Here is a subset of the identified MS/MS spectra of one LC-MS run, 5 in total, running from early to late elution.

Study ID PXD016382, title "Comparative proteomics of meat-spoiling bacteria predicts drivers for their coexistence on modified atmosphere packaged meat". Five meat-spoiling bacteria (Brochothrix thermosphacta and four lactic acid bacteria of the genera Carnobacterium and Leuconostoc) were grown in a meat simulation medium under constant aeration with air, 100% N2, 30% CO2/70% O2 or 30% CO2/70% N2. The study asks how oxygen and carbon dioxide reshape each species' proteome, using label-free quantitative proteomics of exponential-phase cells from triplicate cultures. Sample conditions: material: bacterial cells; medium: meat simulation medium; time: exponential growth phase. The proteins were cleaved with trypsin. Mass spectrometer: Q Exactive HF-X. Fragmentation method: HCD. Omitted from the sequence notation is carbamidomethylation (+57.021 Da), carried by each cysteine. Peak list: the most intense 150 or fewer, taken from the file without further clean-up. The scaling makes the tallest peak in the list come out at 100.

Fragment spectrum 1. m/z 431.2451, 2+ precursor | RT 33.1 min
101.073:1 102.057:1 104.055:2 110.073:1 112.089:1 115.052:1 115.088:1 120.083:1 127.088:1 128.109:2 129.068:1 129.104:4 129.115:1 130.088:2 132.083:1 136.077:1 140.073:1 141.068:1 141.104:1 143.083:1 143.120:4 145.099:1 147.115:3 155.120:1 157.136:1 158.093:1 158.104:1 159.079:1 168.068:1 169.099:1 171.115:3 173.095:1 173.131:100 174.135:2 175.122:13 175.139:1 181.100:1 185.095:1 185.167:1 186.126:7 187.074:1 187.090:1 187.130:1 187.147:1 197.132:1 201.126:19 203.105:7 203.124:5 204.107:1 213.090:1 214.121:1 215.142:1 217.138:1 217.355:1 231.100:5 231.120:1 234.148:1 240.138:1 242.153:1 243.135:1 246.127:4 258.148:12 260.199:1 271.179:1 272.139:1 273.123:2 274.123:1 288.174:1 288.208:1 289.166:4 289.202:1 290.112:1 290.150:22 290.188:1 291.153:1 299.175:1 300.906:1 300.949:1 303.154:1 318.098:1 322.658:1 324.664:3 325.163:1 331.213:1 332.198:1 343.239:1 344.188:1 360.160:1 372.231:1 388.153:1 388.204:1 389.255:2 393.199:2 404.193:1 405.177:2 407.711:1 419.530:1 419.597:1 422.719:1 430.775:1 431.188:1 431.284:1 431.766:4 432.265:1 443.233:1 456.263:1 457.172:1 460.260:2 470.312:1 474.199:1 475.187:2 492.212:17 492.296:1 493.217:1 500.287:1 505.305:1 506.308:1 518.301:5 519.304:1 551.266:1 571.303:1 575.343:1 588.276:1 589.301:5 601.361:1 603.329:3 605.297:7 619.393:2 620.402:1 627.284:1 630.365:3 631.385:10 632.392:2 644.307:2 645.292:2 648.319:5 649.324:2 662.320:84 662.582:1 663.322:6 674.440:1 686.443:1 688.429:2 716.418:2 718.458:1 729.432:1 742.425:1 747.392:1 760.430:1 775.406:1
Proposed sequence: TEIETIR (probable)
Modified residues: none | Theoretical neutral mass: 860.4603 Da | Observed mass: 860.476 Da | Stretches of unproven order: none
Matched peaks:
y1: 175.122
y2: 288.208
y3: 389.255
y4: 518.301
y5: 631.385
y6: 760.430
b2: 231.100
b3: 344.188
y1-17: 158.093
y2-17: 271.179
y3-17: 372.231
y4-18: 500.287
y6-18: 742.425
b2-18: 213.090
a2: 203.105
Imm-E: 102.057
Imm-R-17: 112.089
Imm-R: 129.115
a2 M+1: 204.107
y4 M+1: 519.304
y5 M+1: 632.392
Looks chimeric with: SLGLSDDR, 2+, precursor 431.72. Ions: b2 201.126, b3 258.148, y2 290.150, y3 405.177, y4 492.212, y5 605.297, y6 662.320, y7 775.406

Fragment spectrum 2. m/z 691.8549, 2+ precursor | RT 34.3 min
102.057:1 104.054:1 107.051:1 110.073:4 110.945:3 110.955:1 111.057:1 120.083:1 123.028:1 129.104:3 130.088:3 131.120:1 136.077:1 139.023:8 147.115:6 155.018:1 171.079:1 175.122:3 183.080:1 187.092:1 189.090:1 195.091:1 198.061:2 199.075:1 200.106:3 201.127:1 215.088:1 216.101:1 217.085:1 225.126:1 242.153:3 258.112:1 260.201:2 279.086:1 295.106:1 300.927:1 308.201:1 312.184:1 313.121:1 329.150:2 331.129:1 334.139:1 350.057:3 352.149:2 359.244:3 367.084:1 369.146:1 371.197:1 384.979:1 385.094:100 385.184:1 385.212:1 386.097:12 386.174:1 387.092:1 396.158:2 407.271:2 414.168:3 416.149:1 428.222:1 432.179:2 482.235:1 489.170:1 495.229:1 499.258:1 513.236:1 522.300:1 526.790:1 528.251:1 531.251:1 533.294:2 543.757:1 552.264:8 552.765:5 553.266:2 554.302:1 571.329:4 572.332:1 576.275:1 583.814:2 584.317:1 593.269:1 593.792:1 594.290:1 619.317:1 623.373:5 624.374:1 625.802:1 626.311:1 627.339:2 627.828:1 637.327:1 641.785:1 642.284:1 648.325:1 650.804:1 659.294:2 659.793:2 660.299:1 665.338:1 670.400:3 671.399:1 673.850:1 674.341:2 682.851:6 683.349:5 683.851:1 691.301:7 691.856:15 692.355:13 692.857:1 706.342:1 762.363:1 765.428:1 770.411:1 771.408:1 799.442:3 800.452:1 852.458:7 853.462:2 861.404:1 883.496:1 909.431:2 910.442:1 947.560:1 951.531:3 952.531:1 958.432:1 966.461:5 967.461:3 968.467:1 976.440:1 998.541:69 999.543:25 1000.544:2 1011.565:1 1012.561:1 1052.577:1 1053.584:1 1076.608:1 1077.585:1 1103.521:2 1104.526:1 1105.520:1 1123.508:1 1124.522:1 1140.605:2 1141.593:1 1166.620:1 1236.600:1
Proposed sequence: ESNTVSKDDFIK (probable)
Modified residues: none | Theoretical neutral mass: 1381.6725 Da | Protein: Threonine--tRNA ligase (thrS, A0A2X0S0J4) | Observed mass: 1381.695 Da | Stretches of unproven order: E1-S2
Matched peaks:
y1: 147.115
y2: 260.201
y3: 407.271
y4: 522.300
y5: 637.327
y6: 765.428
y7: 852.458
y8: 951.531
y9: 1052.577
y9^2: 526.790
y10: 1166.620
y10^2: 583.814
b2: 217.085
b3: 331.129
b4: 432.179
b5: 531.251
b8: 861.404
b9: 976.440
b10: 1123.508
b11: 1236.600
y1-18: 129.104
y1-17: 130.088
y5-18: 619.317
b2-18: 199.075
b3-18: 313.121
b4-18: 414.168
b5-18: 513.236
b9-18: 958.432
a1: 102.057
a2: 189.090
prec-18^2: 682.851
prec^2: 691.856
Imm-F: 120.083
y10^2 M+1: 584.317
prec-18^2 M+1: 683.349
prec-18^2 M+2: 683.851
prec^2 M+1: 692.355
prec^2 M+2: 692.857
y7 M+1: 853.462
y8 M+1: 952.531
y9 M+1: 1053.584
Looks chimeric with: IQEQLM[+15.9949]PTIHR, 2+, precursor 691.38. Ions: y1 175.122, b2 242.153, y2 312.184, b3 371.197, b4 499.258, y5 623.373, y6 770.411, y7 883.496, y9 1140.605

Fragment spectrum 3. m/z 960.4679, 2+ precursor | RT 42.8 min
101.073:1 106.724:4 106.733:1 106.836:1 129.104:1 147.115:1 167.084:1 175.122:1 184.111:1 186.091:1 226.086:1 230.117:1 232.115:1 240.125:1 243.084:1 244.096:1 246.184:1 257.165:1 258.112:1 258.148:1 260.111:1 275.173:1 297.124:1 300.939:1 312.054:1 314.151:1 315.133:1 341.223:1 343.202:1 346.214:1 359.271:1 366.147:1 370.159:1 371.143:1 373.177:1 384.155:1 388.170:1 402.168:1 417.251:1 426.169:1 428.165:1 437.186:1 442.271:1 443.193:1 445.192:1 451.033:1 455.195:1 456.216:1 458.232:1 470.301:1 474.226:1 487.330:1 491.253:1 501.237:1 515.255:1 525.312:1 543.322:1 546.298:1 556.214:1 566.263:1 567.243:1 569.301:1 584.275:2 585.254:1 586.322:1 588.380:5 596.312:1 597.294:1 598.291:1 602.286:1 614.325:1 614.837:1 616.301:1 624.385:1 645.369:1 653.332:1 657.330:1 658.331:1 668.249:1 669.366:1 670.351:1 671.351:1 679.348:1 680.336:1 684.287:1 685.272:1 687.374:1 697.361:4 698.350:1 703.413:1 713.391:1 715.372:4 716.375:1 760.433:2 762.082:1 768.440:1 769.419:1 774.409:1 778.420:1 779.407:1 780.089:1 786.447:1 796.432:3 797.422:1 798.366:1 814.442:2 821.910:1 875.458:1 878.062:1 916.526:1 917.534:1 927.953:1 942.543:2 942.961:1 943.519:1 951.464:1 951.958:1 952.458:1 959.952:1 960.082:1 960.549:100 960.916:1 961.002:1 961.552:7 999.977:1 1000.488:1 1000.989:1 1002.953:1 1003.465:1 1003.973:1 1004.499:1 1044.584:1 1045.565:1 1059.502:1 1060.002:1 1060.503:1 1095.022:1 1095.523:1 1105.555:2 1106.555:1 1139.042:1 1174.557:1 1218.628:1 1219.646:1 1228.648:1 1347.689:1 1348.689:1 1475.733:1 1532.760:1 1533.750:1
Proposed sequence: QMQGQEITETEVEAAQK (confident)
Modified residues: none | Theoretical neutral mass: 1918.8942 Da | Protein: UPF0342 protein BTBSAS_90085 (yheA, A0A1D2L2L8) | Observed mass: 1918.921 Da | Stretches of unproven order: Q1-M2
Matched peaks:
y1: 147.115
y2: 275.173
y3: 346.214
y4: 417.251
y5: 546.298
y6: 645.369
y7: 774.409
y8: 875.458
y9: 1004.499
y10: 1105.555
y11: 1218.628
y12: 1347.689
y13: 1475.733
y14: 1532.760
b2: 260.111
b3: 388.170
b4: 445.192
y1-18: 129.104
y2-18: 257.165
y2-17: 258.148
y15-18^2: 821.910
b2-17: 243.084
b3-18: 370.159
b3-17: 371.143
b4-17: 428.165
b6-18: 684.287
b6-17: 685.272
b7-17: 798.366
a1: 101.073
a2: 232.115
prec-18^2: 951.464
internal GQE-18: 297.124
internal QGQ: 314.151
internal GQE: 315.133
internal QGQE: 443.193
prec-18^2 M+1: 951.958
prec-18^2 M+2: 952.458
y10 M+1: 1106.555
y12 M+1: 1348.689
y14 M+1: 1533.750

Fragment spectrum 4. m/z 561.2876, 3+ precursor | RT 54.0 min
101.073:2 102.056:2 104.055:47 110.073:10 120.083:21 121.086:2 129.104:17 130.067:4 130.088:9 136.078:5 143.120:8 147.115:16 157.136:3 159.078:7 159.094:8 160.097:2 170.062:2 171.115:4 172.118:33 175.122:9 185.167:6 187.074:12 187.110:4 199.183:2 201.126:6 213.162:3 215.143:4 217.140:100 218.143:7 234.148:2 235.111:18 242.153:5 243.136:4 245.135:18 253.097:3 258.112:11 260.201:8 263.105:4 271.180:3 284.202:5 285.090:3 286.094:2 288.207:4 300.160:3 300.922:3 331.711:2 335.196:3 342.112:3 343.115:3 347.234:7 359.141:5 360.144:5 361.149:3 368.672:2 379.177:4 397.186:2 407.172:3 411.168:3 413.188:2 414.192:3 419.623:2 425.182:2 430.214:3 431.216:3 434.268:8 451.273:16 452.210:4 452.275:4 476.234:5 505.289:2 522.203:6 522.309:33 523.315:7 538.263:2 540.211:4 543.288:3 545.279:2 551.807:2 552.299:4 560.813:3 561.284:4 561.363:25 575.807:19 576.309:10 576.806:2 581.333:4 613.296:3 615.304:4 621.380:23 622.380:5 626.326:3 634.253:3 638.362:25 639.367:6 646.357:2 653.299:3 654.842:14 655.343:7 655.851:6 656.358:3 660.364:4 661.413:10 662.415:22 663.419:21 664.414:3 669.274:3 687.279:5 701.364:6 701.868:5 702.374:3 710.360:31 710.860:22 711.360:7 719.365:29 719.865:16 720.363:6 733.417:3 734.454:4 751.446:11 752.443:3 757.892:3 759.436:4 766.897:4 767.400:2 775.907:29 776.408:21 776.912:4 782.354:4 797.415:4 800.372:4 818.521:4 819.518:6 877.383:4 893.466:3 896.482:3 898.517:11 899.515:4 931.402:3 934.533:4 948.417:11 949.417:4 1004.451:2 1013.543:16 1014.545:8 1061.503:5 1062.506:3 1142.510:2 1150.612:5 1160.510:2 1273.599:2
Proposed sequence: MLEGTHDFLGFSSLK (confident)
Modified residues: none | Theoretical neutral mass: 1680.8181 Da | Protein: tRNA pseudouridine synthase A (truA, A0A1D2L4Q8) | Observed mass: 1680.841 Da | Stretches of unproven order: none
Matched peaks:
y1: 147.115
y2: 260.201
y3: 347.234
y4: 434.268
y5: 581.333
y6: 638.362
y7: 751.446
y8: 898.517
y9: 1013.543
y10: 1150.612
y10^2: 575.807
y11^2: 626.326
y12^2: 654.842
y13^2: 719.365
y14^2: 775.907
b2: 245.135
y1-18: 129.104
y1-17: 130.088
y13-18^2: 710.360
y14-18^2: 766.897
b4-18: 413.188
a2: 217.140
internal LG-28: 143.120
internal GT: 159.078
internal LG: 171.115
internal EG: 187.074
internal SL: 201.126
internal LE-28: 215.143
internal FS: 235.111
internal LE: 243.136
internal HD: 253.097
internal LEG: 300.160
internal GTHD: 411.168
internal EGTH: 425.182
Imm-E: 102.056
Imm-M: 104.055
Imm-H: 110.073
Imm-F: 120.083
Imm-F M+1: 121.086
a2 M+1: 218.143
y10^2 M+1: 576.309
y10^2 M+2: 576.806
y6 M+1: 639.367
y12^2 M+1: 655.343
y13-18^2 M+1: 710.860
y13-18^2 M+2: 711.360
y13^2 M+1: 719.865
y13^2 M+2: 720.363
y7 M+1: 752.443
y14-18^2 M+1: 767.400
y14^2 M+1: 776.408
y14^2 M+2: 776.912
y8 M+1: 899.515
y9 M+1: 1014.545
Looks chimeric with: DFQNEKDALVAYLR, 3+, precursor 561.30. Ions: y1 175.122, b2 263.105, y2 288.207, y3 451.273, y4 522.309, y5 621.380, b5 634.253, b7 877.383, b8 948.417, b9 1061.503

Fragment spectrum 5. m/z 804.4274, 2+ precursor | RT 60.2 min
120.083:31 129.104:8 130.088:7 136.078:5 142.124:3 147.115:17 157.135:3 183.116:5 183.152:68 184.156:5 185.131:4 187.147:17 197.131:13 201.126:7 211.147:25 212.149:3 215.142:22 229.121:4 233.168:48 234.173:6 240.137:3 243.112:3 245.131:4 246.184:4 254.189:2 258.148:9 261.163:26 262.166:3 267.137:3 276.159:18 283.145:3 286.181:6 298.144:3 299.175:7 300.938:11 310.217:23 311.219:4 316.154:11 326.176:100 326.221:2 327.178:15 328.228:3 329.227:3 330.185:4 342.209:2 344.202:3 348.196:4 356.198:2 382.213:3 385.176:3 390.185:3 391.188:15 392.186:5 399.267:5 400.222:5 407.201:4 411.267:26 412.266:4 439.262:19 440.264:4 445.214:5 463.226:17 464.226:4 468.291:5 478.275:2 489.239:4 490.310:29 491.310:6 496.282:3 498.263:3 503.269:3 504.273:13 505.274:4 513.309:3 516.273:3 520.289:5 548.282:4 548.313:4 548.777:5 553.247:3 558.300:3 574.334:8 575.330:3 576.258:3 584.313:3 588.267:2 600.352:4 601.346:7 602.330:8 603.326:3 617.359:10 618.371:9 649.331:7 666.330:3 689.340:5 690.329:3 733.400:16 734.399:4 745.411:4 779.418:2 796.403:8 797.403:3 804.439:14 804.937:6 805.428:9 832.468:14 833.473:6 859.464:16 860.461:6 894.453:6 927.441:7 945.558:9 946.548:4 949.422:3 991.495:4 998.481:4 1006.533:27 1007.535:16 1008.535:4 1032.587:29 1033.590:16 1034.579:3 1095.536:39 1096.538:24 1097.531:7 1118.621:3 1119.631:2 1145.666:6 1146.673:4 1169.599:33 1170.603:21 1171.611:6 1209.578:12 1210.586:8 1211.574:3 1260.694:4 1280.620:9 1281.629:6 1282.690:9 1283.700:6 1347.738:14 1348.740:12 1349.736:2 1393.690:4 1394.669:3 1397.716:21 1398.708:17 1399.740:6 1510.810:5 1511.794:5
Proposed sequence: ITLANPAMFELMEK (confident)
Modified residues: none | Theoretical neutral mass: 1606.8099 Da | Protein: histidine kinase (BTBSAS_70073, A0A1D2LG12) | Observed mass: 1606.840 Da | Stretches of unproven order: I1-T2
Matched peaks:
y1: 147.115
y2: 276.159
y3: 407.201
y4: 520.289
y5: 649.331
y6: 796.403
y7: 927.441
y8: 998.481
y9: 1095.536
y10: 1209.578
y11: 1280.620
b2: 215.142
b3: 328.228
b4: 399.267
b5: 513.309
y1-18: 129.104
y1-17: 130.088
y2-18: 258.148
b2-18: 197.131
b3-18: 310.217
b5-17: 496.282
a2: 187.147
internal ANP: 283.145
internal TLA: 286.181
internal LAN: 299.175
internal TLAN: 400.222
internal PAMFE: 576.258
internal PAMFEL: 689.340
Imm-F: 120.083
b3-18 M+1: 311.219
y6 M+1: 797.403
y9 M+1: 1096.538
y10 M+1: 1210.586
y11 M+1: 1281.629
Looks chimeric with: FLSDISLVDQPFVK, 2+, precursor 804.45. Ions: y2 246.184, b2 261.163, b3 348.196, b4 463.226, y4 490.310, y5 618.371, y6 733.400, y7 832.468, y8 945.558, y9 1032.587, y10 1145.666, y11 1260.694, y12 1347.738